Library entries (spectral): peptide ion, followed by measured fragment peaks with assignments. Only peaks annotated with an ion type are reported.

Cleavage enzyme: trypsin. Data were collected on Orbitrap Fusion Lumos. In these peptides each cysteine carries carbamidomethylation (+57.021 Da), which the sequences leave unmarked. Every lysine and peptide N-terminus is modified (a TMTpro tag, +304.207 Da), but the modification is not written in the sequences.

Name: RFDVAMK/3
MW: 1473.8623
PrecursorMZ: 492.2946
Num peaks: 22
231.16 3 b(1)^2
305.21 12 intact tag
362.21 100 b(3)^2
411.74 9 b(4)^2
447.26 14 b(5)^2
451.32 35 y(1)
512.78 8 b(6)^2
582.36 28 y(2)
653.40 23 y(3)
706.38 38 b(3)-NH3
723.41 21 b(3)
752.46 20 y(4)
805.45 12 b(4)-NH3
822.48 6 b(4)
865.52 4 a(5)
867.50 3 y(5)
876.49 11 b(5)-NH3
893.51 11 b(5)
996.56 9 a(6)
1007.53 3 b(6)-NH3
1014.57 3 y(6)
1024.56 11 b(6)
Confidence in the match: secure